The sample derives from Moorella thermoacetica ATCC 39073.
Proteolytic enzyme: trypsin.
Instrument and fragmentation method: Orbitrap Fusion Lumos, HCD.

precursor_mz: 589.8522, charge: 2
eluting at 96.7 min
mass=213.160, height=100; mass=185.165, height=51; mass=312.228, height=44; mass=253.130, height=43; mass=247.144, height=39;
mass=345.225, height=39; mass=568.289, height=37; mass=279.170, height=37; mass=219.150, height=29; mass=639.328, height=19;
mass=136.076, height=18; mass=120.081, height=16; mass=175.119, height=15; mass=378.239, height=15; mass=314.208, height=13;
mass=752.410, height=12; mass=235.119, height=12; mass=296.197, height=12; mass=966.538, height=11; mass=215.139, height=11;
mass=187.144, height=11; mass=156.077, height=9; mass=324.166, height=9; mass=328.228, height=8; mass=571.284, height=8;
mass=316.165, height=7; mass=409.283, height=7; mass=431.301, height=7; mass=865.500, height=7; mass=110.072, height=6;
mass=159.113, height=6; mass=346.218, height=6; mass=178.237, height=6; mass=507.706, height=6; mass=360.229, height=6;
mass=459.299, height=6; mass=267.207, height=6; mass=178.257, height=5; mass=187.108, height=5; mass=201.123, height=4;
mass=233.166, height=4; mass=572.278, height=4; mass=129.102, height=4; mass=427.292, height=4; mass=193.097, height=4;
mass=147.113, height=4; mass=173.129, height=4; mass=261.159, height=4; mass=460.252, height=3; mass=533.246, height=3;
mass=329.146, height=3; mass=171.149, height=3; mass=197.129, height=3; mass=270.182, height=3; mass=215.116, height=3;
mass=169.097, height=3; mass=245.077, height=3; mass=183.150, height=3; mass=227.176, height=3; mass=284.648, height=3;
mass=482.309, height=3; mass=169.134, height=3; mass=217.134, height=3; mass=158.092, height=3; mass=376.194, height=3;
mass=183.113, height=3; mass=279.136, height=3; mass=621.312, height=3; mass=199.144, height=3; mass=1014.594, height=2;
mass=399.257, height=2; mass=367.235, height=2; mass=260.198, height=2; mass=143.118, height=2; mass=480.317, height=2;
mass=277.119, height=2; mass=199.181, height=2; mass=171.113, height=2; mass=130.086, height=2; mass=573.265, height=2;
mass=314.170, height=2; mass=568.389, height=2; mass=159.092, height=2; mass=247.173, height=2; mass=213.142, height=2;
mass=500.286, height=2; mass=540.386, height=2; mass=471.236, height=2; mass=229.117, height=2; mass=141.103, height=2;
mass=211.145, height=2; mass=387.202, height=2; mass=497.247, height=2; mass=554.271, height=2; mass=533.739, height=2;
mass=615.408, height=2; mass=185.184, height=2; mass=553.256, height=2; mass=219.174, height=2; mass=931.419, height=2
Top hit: LVTLLAPFAPH 99%
Molecular formula: C58H91N13O13; Mass error: +3.3 ppm; Matched intensity: 49%; Cleavage: one end was not made by the enzyme
Peak identities: 110.072 [imm. H]; 120.081 [imm. F]; 141.103 [AP-CO internal]; 156.077 [y1]; 169.097 [AP internal]; 173.129 [VT-CO internal]; 183.113 [VT-H2O internal]; 185.165 [a2]; 187.144 [TL-CO internal]; 197.129 [TL-H2O internal]; 199.181 [LL-CO internal]; 201.123 [VT internal]; 213.160 [b2]; 215.139 [TL internal]; 227.176 [LL internal]; 235.119 [y2-H2O]; 253.130 [y2]; 284.648 [y5^2]; 296.197 [b3-H2O]; 314.208 [b3]; 316.165 [APF internal]; 324.166 [y3]; 387.202 [APFA internal]; 409.283 [b4-H2O]; 427.292 [b4]; 471.236 [y4]; 568.289 [y5]; 639.328 [y6]; 752.410 [y7]; 865.500 [y8]; 966.538 [y9]